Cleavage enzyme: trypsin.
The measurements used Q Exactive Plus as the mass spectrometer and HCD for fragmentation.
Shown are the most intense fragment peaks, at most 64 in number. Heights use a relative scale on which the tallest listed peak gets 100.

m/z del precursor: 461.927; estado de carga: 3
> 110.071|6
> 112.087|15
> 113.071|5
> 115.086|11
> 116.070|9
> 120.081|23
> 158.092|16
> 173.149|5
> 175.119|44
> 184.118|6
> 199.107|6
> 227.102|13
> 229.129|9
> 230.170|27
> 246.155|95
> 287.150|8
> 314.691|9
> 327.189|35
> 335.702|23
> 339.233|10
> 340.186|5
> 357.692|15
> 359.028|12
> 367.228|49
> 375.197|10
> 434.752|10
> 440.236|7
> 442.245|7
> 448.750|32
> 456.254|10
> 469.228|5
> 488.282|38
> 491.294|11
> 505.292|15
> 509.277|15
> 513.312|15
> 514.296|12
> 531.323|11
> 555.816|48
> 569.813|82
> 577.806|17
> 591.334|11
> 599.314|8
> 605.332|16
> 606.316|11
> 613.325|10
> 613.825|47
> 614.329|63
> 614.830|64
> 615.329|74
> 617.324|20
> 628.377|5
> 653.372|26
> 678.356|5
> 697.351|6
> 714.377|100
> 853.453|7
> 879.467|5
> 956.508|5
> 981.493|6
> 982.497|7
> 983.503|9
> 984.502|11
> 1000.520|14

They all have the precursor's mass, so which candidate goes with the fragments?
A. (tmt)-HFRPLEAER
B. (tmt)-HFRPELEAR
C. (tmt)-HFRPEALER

It is B, (tmt)-HFRPELEAR. Tally of matched b and y ions: 12 for A, 16 for B and 12 for C.

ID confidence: firm
Peaks accounted for:
* 175.119 = y(1)
* 246.155 = y(2)
* 375.197 = y(3)
* 488.282 = y(4)
* 617.324 = y(5)
* 714.377 = y(6)
* 357.692 = y(6)^2
* 509.277 = y(8)^2
* 367.228 = b(1)
* 184.118 = b(1)^2
* 514.296 = b(2)
* 335.702 = b(3)^2
* 448.750 = b(5)^2
* 505.292 = b(6)^2
* 569.813 = b(7)^2
* 605.332 = b(8)^2
* 158.092 = y(1)-NH3
* 229.129 = y(2)-NH3
* 599.314 = y(5)-H2O
* 697.351 = y(6)-NH3
* 853.453 = y(7)-NH3
* 1000.520 = y(8)-NH3
* 653.372 = b(3)-NH3
* 327.189 = b(3)-NH3^2
* 879.467 = b(5)-NH3
* 440.236 = b(5)-NH3^2
* 339.233 = a(1)
* 456.254 = parent-NH3^3
* 199.107 = int(PE-CO)
* 227.102 = int(PE)
* 340.186 = int(PEL)
* 469.228 = int(PELE)
* 110.071 = Imm-H
* 112.087 = Imm-R-NH3
* 120.081 = Imm-F
* 230.170 = tag ion